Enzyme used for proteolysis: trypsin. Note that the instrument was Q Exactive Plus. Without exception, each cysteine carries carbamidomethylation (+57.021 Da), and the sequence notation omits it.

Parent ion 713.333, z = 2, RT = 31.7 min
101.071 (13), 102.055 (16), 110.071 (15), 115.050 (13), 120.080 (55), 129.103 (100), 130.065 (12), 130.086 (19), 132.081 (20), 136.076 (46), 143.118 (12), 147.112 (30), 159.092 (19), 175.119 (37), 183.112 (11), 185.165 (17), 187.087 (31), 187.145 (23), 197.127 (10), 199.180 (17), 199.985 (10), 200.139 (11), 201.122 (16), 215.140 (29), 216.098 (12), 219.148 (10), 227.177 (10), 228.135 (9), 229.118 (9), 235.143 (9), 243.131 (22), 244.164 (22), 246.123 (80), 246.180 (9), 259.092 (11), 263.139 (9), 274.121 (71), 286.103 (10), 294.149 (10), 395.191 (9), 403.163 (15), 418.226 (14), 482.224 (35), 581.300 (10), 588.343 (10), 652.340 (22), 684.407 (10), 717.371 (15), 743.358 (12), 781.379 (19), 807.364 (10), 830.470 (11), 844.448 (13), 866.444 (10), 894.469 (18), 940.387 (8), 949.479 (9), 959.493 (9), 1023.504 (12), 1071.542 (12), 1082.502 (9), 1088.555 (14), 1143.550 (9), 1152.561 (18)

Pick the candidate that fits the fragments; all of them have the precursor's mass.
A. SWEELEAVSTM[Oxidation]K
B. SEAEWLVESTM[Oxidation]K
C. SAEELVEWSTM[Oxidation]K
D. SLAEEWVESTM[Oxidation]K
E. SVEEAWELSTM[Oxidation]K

Choice A (SWEELEAVSTM[Oxidation]K).

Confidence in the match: 99%
Ions assigned: y1 (147.11), y2 (294.15), y3 (395.19), y4 (482.22), y5 (581.30), y6 (652.34), y7 (781.38), y8 (894.47), y9 (1023.50), y10 (1152.56), b2 (274.12), b3 (403.16), y1-H2O (129.10), y1-NH3 (130.09), y8-CH4SO (830.47), y10-CH4SO (1088.56), a2 (246.12), imm. E (102.06), imm. W (159.09)